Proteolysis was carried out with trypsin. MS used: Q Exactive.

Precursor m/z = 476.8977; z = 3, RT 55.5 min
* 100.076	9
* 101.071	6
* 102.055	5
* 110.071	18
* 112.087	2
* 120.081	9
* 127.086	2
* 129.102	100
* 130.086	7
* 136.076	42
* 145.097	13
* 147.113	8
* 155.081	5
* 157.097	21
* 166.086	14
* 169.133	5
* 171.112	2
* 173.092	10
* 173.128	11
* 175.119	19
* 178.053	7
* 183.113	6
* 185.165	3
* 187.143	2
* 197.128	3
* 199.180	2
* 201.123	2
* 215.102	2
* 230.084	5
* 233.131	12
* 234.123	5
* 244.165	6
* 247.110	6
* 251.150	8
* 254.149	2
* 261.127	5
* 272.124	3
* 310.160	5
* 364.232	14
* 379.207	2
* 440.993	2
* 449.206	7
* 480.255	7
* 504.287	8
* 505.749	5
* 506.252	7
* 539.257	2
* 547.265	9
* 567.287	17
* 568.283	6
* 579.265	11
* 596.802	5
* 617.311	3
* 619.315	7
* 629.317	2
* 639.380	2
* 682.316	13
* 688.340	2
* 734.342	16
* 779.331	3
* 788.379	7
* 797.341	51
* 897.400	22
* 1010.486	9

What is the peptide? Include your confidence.
1. ATVM[+15.9949]LYDDSNKR - 99%

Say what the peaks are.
[(136.076, "Y immonium"), (897.400, "y7"), (175.119, "y1"), (734.342, "y6"), (145.097, "a2"), (579.265, "y9 2+"), (173.092, "b2"), (547.265, "y9-CH4SO 2+"), (1010.486, "y8"), (504.287, "y4"), (449.206, "y7 2+"), (619.315, "y5"), (506.252, "y8 2+ isotope"), (244.165, "a3"), (505.749, "y8 2+"), (310.160, "y5 2+"), (155.081, "b2-H2O"), (254.149, "b3-H2O"), (112.087, "R-NH3 immonium")]